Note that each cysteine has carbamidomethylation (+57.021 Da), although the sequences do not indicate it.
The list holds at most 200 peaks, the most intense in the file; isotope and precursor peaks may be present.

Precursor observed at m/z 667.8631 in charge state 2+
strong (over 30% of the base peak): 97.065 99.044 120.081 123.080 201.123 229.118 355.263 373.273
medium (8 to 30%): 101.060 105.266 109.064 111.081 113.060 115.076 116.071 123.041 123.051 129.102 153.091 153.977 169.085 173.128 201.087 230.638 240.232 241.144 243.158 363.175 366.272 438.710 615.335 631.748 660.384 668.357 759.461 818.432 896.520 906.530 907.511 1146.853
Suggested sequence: DLAEFVISLAEK
Confidence: highly likely, 90%
Formula: C61H99N13O20; Intensity explained: 28%; Bonds covered: 4 of 11; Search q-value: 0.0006; Protein's organism: Mus musculus; Residues the ladder does not order: D1-L2, A3-E4, I7-K12
Identified fragments: 120.081 [imm. F] | 129.102 [y1-H2O] | 201.123 [a2] | 229.118 [b2] | 660.384 [y6] | 759.461 [y7] | 906.530 [y8]

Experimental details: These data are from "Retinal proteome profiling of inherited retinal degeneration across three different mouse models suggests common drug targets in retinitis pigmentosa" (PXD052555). Biological source: Mus musculus. Experimental condition: material: retina; genotype: wild type; health: healthy; time: postnatal day 38; setting: dark rearing to postnatal day 28, then cyclic light rearing for 9 days; sex: male. The protease used was trypsin. Precursors were fragmented using HCD; instrument: Q Exactive.